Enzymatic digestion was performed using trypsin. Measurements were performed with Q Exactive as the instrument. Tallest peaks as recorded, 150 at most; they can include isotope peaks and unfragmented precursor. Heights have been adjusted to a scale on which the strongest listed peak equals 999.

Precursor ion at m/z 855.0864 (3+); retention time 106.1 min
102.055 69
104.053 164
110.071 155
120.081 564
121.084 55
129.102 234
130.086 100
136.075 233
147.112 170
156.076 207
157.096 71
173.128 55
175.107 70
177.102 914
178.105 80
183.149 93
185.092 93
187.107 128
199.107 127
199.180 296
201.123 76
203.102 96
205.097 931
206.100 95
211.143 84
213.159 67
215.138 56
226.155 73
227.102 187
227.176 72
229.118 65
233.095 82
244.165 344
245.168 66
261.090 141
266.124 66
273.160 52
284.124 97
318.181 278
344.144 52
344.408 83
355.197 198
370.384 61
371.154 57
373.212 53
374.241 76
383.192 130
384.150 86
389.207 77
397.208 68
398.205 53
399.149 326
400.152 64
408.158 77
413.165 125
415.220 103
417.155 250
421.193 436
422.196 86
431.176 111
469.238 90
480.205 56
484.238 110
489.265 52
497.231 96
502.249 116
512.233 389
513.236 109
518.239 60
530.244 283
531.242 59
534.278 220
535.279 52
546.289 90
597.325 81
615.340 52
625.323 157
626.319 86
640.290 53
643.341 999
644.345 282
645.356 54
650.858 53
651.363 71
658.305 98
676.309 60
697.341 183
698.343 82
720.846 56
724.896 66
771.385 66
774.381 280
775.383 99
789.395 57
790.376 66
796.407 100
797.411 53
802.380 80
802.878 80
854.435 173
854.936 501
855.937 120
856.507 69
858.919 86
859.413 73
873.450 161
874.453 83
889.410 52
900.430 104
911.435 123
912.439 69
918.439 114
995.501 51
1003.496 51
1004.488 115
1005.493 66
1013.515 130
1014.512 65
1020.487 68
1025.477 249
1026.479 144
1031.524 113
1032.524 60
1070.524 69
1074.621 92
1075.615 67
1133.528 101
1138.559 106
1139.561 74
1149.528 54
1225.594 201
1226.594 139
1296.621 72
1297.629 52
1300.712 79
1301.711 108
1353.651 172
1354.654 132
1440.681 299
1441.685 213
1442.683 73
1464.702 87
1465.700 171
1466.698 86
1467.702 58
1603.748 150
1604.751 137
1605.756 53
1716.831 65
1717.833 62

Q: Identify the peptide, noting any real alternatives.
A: GFIIDDSVLYSGASLNDVYLHQH
Estimated confidence: firm, 99%
Competing matches: none

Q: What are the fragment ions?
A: 205.097 b2, 177.102 a2, 120.081 imm(F), 421.193 y3, 1440.681 y13, 318.181 b3, 1025.477 y8, 136.075 imm(Y), 534.278 y4, 1441.685 y13 iso1, 156.076 y1, 1225.594 y10, 697.341 y5, 1353.651 y12, 110.071 imm(H), 1603.748 y14, 1026.479 y8 iso1, 1226.594 y10 iso1, 1604.751 y14 iso1, 1354.654 y12 iso1, 911.435 y7, 431.176 int. IDDS, 1138.559 y9, 415.220 int. DSVL, 796.407 y6, 206.100 b2 iso1, 546.289 b5, 858.919 y15^2+, 422.196 y3 iso1, 698.343 y5 iso1, 802.878 y14^2+ iso1, 178.105 a2 iso1, 802.380 y14^2+, 374.241 int. FII, 1139.561 y9 iso1, 1442.683 y13 iso2, 859.413 y15^2+ iso1, 1296.621 y11, 912.439 y7 iso1, 266.124 y2-18, 1716.831 y15, 1717.833 y15 iso1, 720.846 y13^2+, 121.084 imm(F) iso1, 797.411 y6 iso1, 1605.756 y14 iso2, 1297.629 y11 iso1, 344.144 int. IDD, 535.279 y4 iso1